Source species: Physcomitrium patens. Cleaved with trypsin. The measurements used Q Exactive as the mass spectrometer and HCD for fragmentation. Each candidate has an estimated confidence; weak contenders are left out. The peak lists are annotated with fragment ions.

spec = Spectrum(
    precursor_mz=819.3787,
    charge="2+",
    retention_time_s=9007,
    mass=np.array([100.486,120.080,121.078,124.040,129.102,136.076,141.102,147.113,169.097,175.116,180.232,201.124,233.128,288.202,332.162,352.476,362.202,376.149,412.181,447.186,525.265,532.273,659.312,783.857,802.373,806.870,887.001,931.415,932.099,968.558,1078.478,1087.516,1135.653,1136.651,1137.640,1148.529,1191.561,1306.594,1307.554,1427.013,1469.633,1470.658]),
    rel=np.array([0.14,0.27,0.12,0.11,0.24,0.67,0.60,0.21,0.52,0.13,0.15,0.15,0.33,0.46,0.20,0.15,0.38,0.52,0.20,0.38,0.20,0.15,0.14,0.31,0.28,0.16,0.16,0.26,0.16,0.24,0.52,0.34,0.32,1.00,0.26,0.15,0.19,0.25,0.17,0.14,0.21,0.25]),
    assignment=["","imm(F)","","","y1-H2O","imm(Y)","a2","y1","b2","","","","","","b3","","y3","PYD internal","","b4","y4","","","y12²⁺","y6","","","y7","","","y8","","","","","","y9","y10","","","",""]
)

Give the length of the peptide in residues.
Residue count: 13.

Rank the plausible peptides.
#1 APYDLFENYYSQK	99%

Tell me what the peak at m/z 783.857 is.
The peak at m/z 783.857 is the ion y12²⁺, which here means the last 12 residues (PYDLFENYYSQK), charge 2+.

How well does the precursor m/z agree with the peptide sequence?
The deviation from the calculated m/z of 819.3777 is +1.2 ppm.

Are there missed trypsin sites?
No, none.